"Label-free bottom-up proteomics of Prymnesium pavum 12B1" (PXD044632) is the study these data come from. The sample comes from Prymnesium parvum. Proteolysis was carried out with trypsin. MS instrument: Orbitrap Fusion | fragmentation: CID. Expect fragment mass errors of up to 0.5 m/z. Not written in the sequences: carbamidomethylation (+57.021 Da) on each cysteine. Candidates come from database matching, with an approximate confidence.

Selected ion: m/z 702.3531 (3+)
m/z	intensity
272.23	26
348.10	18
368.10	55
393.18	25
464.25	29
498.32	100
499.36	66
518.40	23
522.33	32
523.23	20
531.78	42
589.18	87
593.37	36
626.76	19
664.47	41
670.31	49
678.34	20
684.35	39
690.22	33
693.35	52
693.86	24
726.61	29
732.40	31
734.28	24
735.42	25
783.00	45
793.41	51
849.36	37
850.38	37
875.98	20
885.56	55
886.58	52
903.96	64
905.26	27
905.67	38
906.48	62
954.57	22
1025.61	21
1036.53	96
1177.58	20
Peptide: ELIEKFPDAPTAEAEAFAR
Est. probability: 90%
Modified residues: none
Formula: C95H145N23O31
Monoisotopic mass: 2104.0477 Da
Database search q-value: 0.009
Protein match: Transmembrane protein 242 (AB1Y20_002569, A0AB34JBF5)
Residues: 52-70
Protein's organism: Prymnesium parvum
Neutral mass: 2104.037 Da
Explained peaks: 393.18 -> y_3 +FAR, 464.25 -> y_4 +A, 593.37 -> y_5 +E, 664.47 -> y_6 +A, 793.41 -> y_7 +E, 531.78 -> y_10 2+ +PTA, 522.33 -> b_9 2+, 954.57 -> b_8-H2O, 1025.61 -> b_9-H2O